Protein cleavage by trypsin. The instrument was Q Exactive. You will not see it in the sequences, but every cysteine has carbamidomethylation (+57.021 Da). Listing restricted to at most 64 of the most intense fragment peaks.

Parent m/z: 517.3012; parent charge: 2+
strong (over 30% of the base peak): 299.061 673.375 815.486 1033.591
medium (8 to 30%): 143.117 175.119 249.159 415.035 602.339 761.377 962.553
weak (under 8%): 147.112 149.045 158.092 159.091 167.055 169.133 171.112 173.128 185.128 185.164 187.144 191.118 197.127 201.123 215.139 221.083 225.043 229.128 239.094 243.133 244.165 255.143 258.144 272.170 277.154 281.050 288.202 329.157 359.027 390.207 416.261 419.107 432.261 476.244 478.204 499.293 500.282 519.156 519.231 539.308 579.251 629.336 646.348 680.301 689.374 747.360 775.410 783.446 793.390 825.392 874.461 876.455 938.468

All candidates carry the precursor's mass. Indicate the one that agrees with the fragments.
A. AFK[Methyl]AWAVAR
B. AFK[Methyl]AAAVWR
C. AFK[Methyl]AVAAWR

It is A, AFK[Methyl]AWAVAR.

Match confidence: 0.90
Fragment annotation: parent = 1033.591, y6 = 673.375, y7 = 815.486, y5 = 602.339, y1 = 175.119, y8 = 962.553, b4 = 432.261, y4 = 416.261, a2 = 191.118, b6 = 689.374, y1-NH3 = 158.092, AWA internal = 329.157, imm W = 159.091, y2-NH3 = 229.128